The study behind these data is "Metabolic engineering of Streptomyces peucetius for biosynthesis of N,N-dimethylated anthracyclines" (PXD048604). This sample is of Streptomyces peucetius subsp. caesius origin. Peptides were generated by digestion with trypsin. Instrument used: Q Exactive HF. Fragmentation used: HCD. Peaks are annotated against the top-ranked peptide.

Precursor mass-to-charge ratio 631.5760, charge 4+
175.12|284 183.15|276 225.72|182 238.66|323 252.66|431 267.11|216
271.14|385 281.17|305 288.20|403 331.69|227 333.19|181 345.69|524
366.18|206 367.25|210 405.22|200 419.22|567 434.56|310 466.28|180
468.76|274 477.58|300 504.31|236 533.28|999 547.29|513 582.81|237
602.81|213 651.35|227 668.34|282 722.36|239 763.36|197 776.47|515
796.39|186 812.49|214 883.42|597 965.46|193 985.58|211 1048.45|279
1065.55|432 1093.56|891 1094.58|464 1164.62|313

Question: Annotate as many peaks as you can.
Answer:
ion	m/z
b3-H2O^2	175.12
b4^2	252.66
int. HE	267.11
b5^2	281.17
b6^2	345.69
int. EVH	366.18
b3	367.25
int. LPHG	405.22
b7^2	419.22
b11^3	434.56
y3	466.28
b8^2	468.76
b12^3	477.58
b4	504.31
b9^2	533.28
y9^2	547.29
b10^2	582.81
y10-H2O^2	602.81
b11^2	651.35
y5	668.34
y6	796.39
y7	883.42
b9	1065.55
y9	1093.56
b10	1164.62

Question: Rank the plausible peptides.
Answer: RLPHGEFVEVHEPLSQSDRYK - almost certain

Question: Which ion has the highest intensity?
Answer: m/z 533.28 is labelled b9^2, which refers to the first 9 residues (RLPHGEFVE), charge 2+.

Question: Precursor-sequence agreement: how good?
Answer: The m/z should be 631.5739 in theory, so the error is +3.3 ppm.

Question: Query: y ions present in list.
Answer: y3, y5, y6, y7 and y9.

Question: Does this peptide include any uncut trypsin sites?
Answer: The number of missed sites is 2: after R1 and R19.